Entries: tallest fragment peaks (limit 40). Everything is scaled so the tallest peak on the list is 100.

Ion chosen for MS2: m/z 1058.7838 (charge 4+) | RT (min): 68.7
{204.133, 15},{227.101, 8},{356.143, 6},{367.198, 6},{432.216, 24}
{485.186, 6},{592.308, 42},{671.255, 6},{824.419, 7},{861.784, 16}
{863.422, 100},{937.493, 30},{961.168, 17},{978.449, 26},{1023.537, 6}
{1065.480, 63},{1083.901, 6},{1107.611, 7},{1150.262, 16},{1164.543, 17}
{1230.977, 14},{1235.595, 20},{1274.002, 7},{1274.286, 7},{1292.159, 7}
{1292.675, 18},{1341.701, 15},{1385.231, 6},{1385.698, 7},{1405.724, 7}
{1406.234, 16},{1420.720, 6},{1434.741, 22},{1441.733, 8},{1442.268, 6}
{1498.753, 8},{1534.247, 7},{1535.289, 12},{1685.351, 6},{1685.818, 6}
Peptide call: ADPEEELSLTFALRQQNVERLSELVQAVSDPSSPQYGK selected as M+1
Confidence: 85%
Runners-up: none in contention
Modifications: none
Cleavages seen: 11 of 37
From protein: Tripeptidyl-peptidase 1 (TPP1, O14773)
Species: Homo sapiens
Order taken from the database: A1-E6, L7-L24, P31-S33, P34-Q35, G37-K38
Fragment ions:
y2+ 204.133
y3+ 367.198
y5+ 592.308
y8+ 863.422
y8++ 432.216
y9+ 978.449
y10+ 1065.480
y11+ 1164.543
y12+ 1235.595
b6+ 671.255
b24++ 1385.231
b25++ 1434.741
b26++ 1498.753
int PE 227.101
int PEE 356.143
int PEEE 485.186

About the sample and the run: Taxonomy: Homo sapiens. Digest: trypsin. Fragmented using HCD.